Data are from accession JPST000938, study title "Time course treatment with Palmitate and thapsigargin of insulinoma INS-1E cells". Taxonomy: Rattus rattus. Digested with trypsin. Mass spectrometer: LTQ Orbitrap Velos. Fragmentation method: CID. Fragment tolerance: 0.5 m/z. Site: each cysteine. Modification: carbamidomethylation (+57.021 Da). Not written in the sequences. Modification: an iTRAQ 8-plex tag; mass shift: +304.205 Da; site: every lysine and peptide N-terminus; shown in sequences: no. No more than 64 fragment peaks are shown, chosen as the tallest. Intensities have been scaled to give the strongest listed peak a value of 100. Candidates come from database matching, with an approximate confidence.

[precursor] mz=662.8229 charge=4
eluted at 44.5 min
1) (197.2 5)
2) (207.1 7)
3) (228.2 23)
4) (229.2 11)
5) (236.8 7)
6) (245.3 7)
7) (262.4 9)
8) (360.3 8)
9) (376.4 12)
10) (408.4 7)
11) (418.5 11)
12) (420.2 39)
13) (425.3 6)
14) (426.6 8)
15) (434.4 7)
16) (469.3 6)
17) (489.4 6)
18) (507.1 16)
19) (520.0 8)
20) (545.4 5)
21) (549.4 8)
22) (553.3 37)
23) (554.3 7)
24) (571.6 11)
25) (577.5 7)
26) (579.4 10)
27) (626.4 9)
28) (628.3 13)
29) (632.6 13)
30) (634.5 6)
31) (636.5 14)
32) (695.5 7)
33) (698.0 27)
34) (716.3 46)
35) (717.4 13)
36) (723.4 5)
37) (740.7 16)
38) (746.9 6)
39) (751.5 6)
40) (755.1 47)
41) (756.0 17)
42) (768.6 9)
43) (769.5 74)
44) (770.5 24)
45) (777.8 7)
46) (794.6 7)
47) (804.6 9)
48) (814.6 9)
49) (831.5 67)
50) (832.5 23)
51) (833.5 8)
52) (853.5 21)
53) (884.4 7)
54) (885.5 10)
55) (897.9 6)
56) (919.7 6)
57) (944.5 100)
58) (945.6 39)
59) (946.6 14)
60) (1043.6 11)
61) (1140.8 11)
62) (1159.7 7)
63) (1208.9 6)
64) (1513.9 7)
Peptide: no reliable match